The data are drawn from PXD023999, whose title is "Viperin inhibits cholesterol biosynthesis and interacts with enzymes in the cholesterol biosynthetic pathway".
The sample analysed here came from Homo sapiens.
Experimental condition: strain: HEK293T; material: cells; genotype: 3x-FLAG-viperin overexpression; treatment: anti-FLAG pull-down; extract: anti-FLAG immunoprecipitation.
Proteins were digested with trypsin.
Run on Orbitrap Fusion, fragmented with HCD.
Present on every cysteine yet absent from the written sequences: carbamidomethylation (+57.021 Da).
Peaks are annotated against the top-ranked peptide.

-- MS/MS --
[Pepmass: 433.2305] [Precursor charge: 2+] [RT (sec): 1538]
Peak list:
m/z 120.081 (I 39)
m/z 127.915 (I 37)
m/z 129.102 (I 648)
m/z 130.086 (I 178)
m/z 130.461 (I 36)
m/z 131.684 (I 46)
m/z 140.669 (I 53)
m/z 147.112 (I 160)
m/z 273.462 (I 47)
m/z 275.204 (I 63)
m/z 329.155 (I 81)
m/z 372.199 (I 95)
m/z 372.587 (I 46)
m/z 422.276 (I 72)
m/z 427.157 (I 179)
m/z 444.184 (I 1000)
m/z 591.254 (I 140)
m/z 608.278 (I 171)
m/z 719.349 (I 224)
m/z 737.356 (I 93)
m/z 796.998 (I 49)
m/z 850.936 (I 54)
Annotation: {"b4": 444.184, "y1-18": 129.102, "b6": 719.349, "b4-17": 427.157, "y1-17": 130.086, "y1": 147.112, "b5": 591.254, "b3": 329.155, "y3": 422.276, "y2": 275.204, "imm(F)": 120.081}
Best match: RGDDFKK
Certainty: 0.99
Modifications: none; Elemental formula: C37H60N12O12; Monoisotopic mass: 864.4454 Da; Explained intensity: 79%; Bond coverage: 4 of 6; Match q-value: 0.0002; Protein's organism: Homo sapiens; Neutral mass: 864.446 Da; Stretches of unproven order: R1-D3